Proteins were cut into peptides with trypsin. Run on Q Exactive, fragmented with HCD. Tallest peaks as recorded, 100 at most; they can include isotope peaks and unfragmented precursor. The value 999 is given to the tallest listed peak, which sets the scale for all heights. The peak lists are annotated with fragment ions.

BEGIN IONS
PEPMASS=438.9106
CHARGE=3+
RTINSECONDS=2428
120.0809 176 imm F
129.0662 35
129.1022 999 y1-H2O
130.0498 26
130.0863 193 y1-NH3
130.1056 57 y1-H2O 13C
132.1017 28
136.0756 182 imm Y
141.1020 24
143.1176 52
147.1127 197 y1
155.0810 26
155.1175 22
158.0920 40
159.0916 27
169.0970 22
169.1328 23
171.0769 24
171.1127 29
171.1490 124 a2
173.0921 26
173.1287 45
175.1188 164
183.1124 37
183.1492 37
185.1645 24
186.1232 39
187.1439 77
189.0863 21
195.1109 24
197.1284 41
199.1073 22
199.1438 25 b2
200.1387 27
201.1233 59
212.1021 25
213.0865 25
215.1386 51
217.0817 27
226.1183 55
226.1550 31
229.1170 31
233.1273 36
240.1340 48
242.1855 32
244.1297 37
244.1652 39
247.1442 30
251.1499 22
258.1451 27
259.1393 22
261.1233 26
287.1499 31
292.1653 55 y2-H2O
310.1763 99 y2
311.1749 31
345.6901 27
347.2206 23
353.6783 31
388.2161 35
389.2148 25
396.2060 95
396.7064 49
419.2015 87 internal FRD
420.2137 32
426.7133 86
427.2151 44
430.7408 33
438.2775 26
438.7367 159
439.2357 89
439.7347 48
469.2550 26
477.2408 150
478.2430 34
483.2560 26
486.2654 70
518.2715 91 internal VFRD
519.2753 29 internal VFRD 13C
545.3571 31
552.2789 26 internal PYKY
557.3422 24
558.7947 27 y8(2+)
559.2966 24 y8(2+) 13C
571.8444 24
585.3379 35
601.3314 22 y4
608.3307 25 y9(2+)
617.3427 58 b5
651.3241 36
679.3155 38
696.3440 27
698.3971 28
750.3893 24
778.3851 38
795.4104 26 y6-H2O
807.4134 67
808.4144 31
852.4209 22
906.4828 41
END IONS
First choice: VVFRDPYKYK (confident)
Calculated mass: 1313.7132 Da | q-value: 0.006 | Observed mass: 1313.710 Da | Residues the ladder does not order: F3-D5, Y7-K8